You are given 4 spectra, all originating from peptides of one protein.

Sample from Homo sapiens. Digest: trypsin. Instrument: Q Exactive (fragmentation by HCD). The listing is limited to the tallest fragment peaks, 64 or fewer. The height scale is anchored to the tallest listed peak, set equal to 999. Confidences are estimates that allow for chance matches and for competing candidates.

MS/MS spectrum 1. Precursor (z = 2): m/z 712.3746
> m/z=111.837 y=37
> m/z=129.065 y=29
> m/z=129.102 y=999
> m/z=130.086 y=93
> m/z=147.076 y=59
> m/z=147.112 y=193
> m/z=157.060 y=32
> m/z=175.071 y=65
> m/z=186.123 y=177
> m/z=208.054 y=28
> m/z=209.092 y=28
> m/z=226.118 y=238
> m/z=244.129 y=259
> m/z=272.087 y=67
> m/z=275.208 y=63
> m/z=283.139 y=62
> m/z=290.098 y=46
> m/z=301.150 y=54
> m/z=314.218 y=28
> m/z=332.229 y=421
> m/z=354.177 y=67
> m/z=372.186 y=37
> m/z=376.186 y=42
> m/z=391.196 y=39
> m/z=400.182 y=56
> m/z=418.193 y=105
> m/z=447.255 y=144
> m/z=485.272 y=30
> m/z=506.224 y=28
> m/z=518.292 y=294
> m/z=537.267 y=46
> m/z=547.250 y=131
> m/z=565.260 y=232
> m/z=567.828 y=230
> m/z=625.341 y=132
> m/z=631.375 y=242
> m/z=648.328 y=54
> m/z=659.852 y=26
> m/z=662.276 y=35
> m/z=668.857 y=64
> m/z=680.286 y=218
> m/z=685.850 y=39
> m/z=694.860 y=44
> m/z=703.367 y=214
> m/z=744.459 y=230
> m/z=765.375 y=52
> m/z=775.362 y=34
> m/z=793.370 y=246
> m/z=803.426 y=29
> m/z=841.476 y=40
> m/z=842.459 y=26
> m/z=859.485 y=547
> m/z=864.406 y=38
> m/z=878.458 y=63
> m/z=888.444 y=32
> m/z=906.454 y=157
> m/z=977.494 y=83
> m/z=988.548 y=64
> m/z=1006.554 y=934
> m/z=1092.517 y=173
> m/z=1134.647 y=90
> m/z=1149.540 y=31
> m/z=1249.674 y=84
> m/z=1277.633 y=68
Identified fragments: {"y_1 +K": 147.112, "y_2 +K": 275.208, "y_3 +G": 332.229, "y_4 +D": 447.255, "y_5 +A": 518.292, "y_6 +I": 631.375, "y_7 +I": 744.459, "y_8 +D": 859.485, "y_9 +F": 1006.554, "y_10 +K": 1134.647, "y_10²⁺": 567.828, "y_11 +D": 1249.674, "y_11²⁺": 625.341, "y_12²⁺ +S": 668.857, "b_2 +SS": 175.071, "b_3 +D": 290.098, "b_4 +K": 418.193, "b_5 +F": 565.260, "b_6 +D": 680.286, "b_7 +I": 793.370, "b_8 +I": 906.454, "b_9 +A": 977.494, "b_10 +D": 1092.517, "b_11 +G": 1149.540, "b_12 +K": 1277.633, "y_1-H2O": 129.102, "y_1-NH3": 130.086, "y_3-H2O": 314.218, "y_8-H2O": 841.476, "y_8-NH3": 842.459, "y_9-H2O": 988.548, "y_12-H2O²⁺": 659.852, "b_2-H2O": 157.060, "b_3-H2O": 272.087, "b_4-H2O": 400.182, "b_5-H2O": 547.250, "b_6-H2O": 662.276, "b_7-H2O": 775.362, "b_8-H2O": 888.444, "a_2": 147.076, "a_5": 537.267, "a_7": 765.375, "a_8": 878.458, "precursor-H2O²⁺": 703.367, "internal-GK": 186.123, "internal-DK": 244.129, "internal-DGK": 301.150, "internal-ADGK": 372.186, "internal-FDI": 376.186, "internal-DKF": 391.196, "internal-DKFD": 506.224}
Leading candidate: SSDKFDIIADGKK [secure]

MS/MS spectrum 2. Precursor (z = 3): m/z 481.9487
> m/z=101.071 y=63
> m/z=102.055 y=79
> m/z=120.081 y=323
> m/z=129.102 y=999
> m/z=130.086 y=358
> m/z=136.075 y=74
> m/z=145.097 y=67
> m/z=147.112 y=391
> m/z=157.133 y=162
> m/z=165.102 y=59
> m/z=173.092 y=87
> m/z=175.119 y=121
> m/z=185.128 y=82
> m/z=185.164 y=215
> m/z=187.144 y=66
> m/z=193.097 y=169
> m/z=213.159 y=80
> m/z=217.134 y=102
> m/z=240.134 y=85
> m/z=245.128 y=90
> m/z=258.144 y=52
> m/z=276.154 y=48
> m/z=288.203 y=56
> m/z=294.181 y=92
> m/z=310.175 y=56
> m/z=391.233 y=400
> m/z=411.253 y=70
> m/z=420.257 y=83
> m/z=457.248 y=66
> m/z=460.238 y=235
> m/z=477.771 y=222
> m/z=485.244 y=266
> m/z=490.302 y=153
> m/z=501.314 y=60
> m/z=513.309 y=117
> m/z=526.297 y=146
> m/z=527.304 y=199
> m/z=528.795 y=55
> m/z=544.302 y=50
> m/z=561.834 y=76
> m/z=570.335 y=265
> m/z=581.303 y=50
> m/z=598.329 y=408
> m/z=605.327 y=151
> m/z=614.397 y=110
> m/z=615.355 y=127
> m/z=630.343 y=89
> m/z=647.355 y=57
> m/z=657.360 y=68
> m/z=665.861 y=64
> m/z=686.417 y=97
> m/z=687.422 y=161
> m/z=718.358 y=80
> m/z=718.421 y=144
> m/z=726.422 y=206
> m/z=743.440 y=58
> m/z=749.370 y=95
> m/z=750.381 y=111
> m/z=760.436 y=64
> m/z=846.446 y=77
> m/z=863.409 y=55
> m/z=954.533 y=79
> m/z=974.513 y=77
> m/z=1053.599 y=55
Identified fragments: {"y_1 +K": 147.112, "y_2 +F": 294.181, "y_3 +P": 391.233, "y_4 +V": 490.302, "y_5 +D": 605.327, "b_4": 485.244, "b_5 +L": 598.329, "b_6 +K": 726.422, "b_7²⁺ +I": 420.257, "b_8 +D": 954.533, "b_8²⁺": 477.771, "b_9 +V": 1053.599, "b_9²⁺": 527.304, "y_1-H2O": 129.102, "y_1-NH3": 130.086, "b_5-NH3": 581.303, "b_7-H2O²⁺": 411.253, "a_4": 457.248, "a_5": 570.335, "internal-PF-CO": 217.134, "internal-PF": 245.128, "imm. Q": 101.071, "imm. E": 102.055, "imm. F": 120.081}
Leading candidate: AREQLKIDVPFK [secure]

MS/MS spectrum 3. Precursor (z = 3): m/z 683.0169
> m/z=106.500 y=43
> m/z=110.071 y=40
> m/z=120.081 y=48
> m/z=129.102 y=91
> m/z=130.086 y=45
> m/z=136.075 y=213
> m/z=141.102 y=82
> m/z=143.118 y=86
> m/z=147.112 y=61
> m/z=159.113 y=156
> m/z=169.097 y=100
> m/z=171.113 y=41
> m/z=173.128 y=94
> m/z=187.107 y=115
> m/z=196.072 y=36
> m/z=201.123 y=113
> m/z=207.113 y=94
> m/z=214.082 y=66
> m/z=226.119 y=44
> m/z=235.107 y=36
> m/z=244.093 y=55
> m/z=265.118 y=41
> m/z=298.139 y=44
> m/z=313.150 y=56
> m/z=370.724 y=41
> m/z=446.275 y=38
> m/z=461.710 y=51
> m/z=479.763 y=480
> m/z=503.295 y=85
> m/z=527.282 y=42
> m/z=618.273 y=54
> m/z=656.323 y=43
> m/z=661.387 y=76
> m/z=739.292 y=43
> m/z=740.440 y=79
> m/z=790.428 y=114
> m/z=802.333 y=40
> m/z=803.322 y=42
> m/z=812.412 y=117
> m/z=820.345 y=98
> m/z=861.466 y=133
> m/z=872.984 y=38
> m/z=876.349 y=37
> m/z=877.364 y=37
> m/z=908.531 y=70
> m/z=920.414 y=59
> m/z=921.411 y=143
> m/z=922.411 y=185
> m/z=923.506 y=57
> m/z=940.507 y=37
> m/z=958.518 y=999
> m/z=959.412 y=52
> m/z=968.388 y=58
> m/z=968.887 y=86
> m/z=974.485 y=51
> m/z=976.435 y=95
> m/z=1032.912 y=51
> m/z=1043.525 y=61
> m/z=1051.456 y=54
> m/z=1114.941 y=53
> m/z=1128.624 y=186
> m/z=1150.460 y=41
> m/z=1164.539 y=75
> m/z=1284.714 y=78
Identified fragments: {"y_1 +K": 147.112, "y_6": 661.387, "y_7 +E": 790.428, "y_8 +A": 861.466, "y_9 +P": 958.518, "y_9²⁺": 479.763, "y_11 +GI": 1128.624, "y_13 +GV": 1284.714, "y_19²⁺": 974.485, "b_2 +VS": 187.107, "b_8": 820.345, "b_10 +VG": 976.435, "y_1-H2O": 129.102, "y_1-NH3": 130.086, "y_9-H2O": 940.507, "b_2-H2O": 169.097, "b_3-H2O": 226.119, "b_8-H2O": 802.333, "b_8-NH3": 803.322, "b_10-NH3": 959.412, "a_2": 159.113, "internal-GI-CO": 143.118, "internal-GI": 171.113, "internal-EN": 244.093, "internal-PAE": 298.139, "internal-PAETK": 527.282, "internal-PAETKE": 656.323, "imm. F": 120.081}
Leading candidate: VSGENEFGVGIPAETKEGVK [secure]

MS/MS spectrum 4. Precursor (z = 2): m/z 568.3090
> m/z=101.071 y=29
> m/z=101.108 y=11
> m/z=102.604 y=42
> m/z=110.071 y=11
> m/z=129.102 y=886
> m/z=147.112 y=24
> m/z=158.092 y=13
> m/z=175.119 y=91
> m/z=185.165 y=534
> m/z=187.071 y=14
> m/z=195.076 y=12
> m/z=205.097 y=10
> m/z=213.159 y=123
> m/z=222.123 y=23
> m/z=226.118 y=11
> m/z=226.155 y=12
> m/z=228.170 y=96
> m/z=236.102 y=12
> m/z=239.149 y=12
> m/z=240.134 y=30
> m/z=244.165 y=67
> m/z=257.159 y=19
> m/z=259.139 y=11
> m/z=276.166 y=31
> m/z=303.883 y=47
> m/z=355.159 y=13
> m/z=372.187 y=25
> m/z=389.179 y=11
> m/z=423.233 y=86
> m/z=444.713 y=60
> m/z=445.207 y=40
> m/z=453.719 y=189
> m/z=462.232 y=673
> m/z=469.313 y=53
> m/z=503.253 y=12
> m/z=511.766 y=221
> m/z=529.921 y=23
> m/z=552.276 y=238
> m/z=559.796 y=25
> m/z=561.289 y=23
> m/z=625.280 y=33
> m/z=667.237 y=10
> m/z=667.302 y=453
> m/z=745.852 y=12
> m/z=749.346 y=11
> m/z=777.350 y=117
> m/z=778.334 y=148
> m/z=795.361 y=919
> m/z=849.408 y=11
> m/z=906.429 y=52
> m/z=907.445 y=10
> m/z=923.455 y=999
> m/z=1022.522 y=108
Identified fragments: {"y_1 +R": 175.119, "y_2 +T": 276.166, "y_3 +F": 423.233, "y_4 +E": 552.276, "y_5 +D": 667.302, "y_6 +Q": 795.361, "y_7 +K": 923.455, "y_7²⁺": 462.232, "y_8 +V": 1022.522, "y_8²⁺": 511.766, "b_2 +IV": 213.159, "b_4 +KQ": 469.313, "y_1-NH3": 158.092, "y_2-NH3": 259.139, "y_6-H2O": 777.350, "y_6-NH3": 778.334, "y_6-H2O²⁺": 389.179, "y_7-NH3": 906.429, "y_7-NH3²⁺": 453.719, "y_8-NH3²⁺": 503.253, "b_4-H2O²⁺": 226.155, "a_2": 185.165, "precursor-NH3²⁺": 559.796, "internal-VK": 228.170, "internal-KQ": 257.159, "internal-KQD": 372.187, "imm. Q": 101.071, "imm. K": 101.108}
Leading candidate: IVKQDEFTR [secure]

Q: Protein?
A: Titin (TTN, Q8WZ42).